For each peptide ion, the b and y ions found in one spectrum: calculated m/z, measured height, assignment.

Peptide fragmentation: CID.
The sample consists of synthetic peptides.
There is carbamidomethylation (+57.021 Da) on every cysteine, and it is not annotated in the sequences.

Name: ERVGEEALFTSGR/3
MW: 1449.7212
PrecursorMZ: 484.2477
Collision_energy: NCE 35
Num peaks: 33
143.579 3 b2^2+
160.090 1 y3^2+
175.119 17 y1
193.113 1 b3^2+
210.614 5 y4^2+
232.140 68 y2
284.148 186 y5^2+
286.145 16 b5^2+
286.151 16 b2
319.172 187 y3
340.690 70 y6^2+
350.667 14 b6^2+
376.208 27 y7^2+
385.219 21 b3
386.185 130 b7^2+
420.220 424 y4
440.730 11 y8^2+
442.727 999 b8^2+
505.251 5 y9^2+
516.261 354 b9^2+
567.289 877 y5
571.283 24 b5
583.296 20 y11^2+
610.301 70 b11^2+
638.812 29 b12^2+
661.347 12 y12^2+
680.373 63 y6
700.326 23 b6
751.410 9 y7
771.363 167 b7
880.452 1 y8
884.447 128 b8
1031.516 4 b9

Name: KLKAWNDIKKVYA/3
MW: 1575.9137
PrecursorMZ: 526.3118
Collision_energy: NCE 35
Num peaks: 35
221.163 10 b4^2+
242.186 113 b2
253.118 178 y2
304.692 49 y5^2+
314.202 59 b5^2+
352.187 56 y3
361.234 999 y6^2+
370.281 129 b3
371.224 63 b6^2+
418.747 94 y7^2+
428.737 133 b7^2+
441.318 128 b4
475.769 190 y8^2+
480.282 230 y4
485.279 199 b8^2+
549.327 58 b9^2+
568.809 142 y9^2+
604.327 253 y10^2+
608.377 400 y5
613.374 131 b10^2+
627.398 123 b5
662.909 266 b11^2+
668.375 655 y11^2+
721.461 101 y6
724.917 465 y12^2+
741.441 27 b6
744.440 341 b12^2+
836.488 48 y7
856.468 358 b7
950.531 21 y8
969.552 32 b8
1097.647 18 b9
1136.610 22 y9
1207.647 9 y10
1225.742 1 b10

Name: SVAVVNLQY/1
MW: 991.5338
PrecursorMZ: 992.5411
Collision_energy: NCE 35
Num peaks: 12
310.140 21 y2
357.213 39 b4
423.224 6 y3
456.282 64 b5
537.267 137 y4
570.325 86 b6
636.335 118 y5
683.409 414 b7
735.404 82 y6
806.441 125 y7
811.467 999 b8
905.509 2 y8

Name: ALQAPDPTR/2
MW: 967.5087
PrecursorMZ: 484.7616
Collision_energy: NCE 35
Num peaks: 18
175.119 8 y1
185.128 63 b2
276.167 2 y2
293.153 76 y5^2+
313.187 275 b3
328.672 2 y6^2+
373.219 84 y3
384.224 932 b4
392.701 586 y7^2+
449.243 18 y8^2+
488.246 2 y4
585.299 999 y5
596.304 36 b6
656.336 513 y6
693.357 9 b7
784.395 127 y7
794.404 8 b8
897.479 1 y8

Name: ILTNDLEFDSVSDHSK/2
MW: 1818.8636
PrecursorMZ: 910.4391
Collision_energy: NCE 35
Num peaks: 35
328.223 19 b3
371.204 125 y3
442.266 23 b4
486.231 67 y4
511.233 24 y9^2+
557.293 145 b5
573.263 375 y5
575.754 7 y10^2+
632.296 50 y11^2+
670.377 64 b6
672.331 109 y6
689.810 53 y12^2+
746.831 126 y13^2+
759.363 631 y7
793.870 16 b14^2+
797.355 951 y14^2+
799.420 114 b7
837.386 43 b15^2+
853.897 201 y15^2+
874.390 497 y8
946.488 51 b8
1021.458 999 y9
1061.515 206 b9
1148.547 30 b10
1150.501 778 y10
1247.615 54 b11
1263.585 469 y11
1334.647 21 b12
1378.612 189 y12
1449.674 51 b13
1492.655 116 y13
1586.733 91 b14
1593.703 178 y14
1673.765 26 b15
1706.787 4 y15

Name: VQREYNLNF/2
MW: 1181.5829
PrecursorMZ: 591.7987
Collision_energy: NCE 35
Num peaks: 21
166.086 6 y1
228.134 131 b2
257.143 1 b4^2+
280.129 382 y2
384.235 140 b3
393.213 101 y3
395.696 35 b6^2+
452.238 100 b7^2+
478.235 94 y7^2+
507.256 86 y4
509.259 999 b8^2+
513.278 95 b4
542.265 27 y8^2+
670.320 36 y5
676.341 240 b5
790.384 317 b6
799.362 52 y6
903.468 893 b7
955.463 124 y7
1017.511 117 b8
1083.522 5 y8

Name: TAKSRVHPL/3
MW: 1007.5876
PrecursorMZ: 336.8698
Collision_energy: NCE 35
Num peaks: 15
132.102 28 y1
151.097 14 b3^2+
173.092 47 b2
229.155 603 y2
233.145 5 y4^2+
301.187 8 b3
354.711 131 y6^2+
388.219 3 b4
390.727 999 b7^2+
418.759 418 y7^2+
439.254 151 b8^2+
454.277 171 y8^2+
465.282 3 y4
708.415 7 y6
780.448 6 b7

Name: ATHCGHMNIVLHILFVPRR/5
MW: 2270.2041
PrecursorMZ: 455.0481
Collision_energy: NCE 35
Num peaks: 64
143.429 18 y3^3+
166.114 28 y2^2+
173.092 135 b2
175.119 202 y1
176.452 30 y4^3+
214.640 130 y3^2+
222.092 13 b6^3+
225.475 49 y5^3+
263.169 20 y6^3+
264.105 55 b5^2+
264.174 55 y4^2+
300.864 112 y7^3+
310.151 146 b3
331.220 31 y2
332.635 324 b6^2+
337.708 454 y5^2+
341.481 74 b9^3+
346.550 719 y8^3+
374.504 121 b10^3+
384.245 307 y9^3+
394.250 954 y6^2+
398.155 293 b7^2+
412.199 227 b11^3+
417.268 225 y10^3+
428.273 521 y3
450.793 108 y7^2+
455.176 8 b8^2+
470.182 59 b4
492.977 402 y12^3+
495.580 218 b13^3+
511.718 595 b9^2+
519.322 999 y8^2+
527.203 165 b5
527.341 165 y4
533.275 237 b14^3+
536.657 594 y13^3+
561.253 312 b10^2+
575.864 897 y9^2+
582.297 194 b15^3+
582.343 194 y14^3+
601.351 170 y15^3+
615.320 54 b16^3+
617.795 215 b11^2+
625.398 740 y10^2+
654.694 235 y16^3+
664.262 121 b6
674.410 162 y5
681.940 349 y11^2+
686.324 253 b12^2+
699.705 33 b18^3+
700.380 18 y17^3+
738.962 198 y12^2+
787.494 42 y6
795.302 60 b7
799.408 22 b14^2+
804.482 55 y13^2+
900.578 4 y7
909.345 13 b8
922.477 6 b16^2+
971.003 1 b17^2+
1022.430 6 b9
1100.591 2 y18^2+
1121.498 22 b10
1234.582 15 b11

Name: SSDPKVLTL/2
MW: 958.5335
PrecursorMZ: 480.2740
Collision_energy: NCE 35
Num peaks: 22
175.071 142 b2
233.150 281 y2
258.127 2 b5^2+
287.202 3 y5^2+
290.098 215 b3
307.661 1 b6^2+
335.729 20 y6^2+
346.234 38 y3
364.203 3 b7^2+
387.151 31 b4
393.242 185 y7^2+
414.727 357 b8^2+
436.758 24 y8^2+
445.302 17 y4
515.246 19 b5
573.397 20 y5
614.314 67 b6
670.450 568 y6
727.398 419 b7
785.477 447 y7
828.446 999 b8
872.509 9 y8

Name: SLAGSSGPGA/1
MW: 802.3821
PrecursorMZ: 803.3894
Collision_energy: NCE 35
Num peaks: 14
244.129 257 y3
272.160 12 b3
301.151 201 y4
329.182 30 b4
388.183 425 y5
416.214 80 b5
475.215 212 y6
503.246 116 b6
532.236 616 y7
560.267 536 b7
603.273 999 y8
657.320 41 b8
714.342 236 b9
716.357 11 y9